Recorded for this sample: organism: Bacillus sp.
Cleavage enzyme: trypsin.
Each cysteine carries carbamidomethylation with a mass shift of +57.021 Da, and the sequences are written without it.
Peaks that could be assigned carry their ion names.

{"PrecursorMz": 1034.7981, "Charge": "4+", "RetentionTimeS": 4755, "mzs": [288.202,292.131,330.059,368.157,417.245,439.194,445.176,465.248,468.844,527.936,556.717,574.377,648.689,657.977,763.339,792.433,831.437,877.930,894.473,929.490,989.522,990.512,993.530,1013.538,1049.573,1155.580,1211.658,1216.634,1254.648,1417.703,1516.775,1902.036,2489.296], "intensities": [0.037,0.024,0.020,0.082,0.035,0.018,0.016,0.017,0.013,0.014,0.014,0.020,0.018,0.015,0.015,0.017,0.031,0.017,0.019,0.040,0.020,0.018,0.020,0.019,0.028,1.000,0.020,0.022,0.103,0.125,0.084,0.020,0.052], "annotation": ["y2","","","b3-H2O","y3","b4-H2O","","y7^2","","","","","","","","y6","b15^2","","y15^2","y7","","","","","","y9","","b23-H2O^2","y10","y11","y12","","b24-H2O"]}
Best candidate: EQQAELSILHVGREAVVTTSSLTGIVYVPEHFIDEIR
Match confidence: 0.90
PTMs: none
Chemical formula: C184H295N49O59
Monoisotopic mass: 4135.1590 Da
Explained intensity: 84%
Backbone bonds with an ion: 10 of 36
Residues the ladder does not order: E1-A15, V16-L22, T23-I25, P29-E30, F32-D34, I36-R37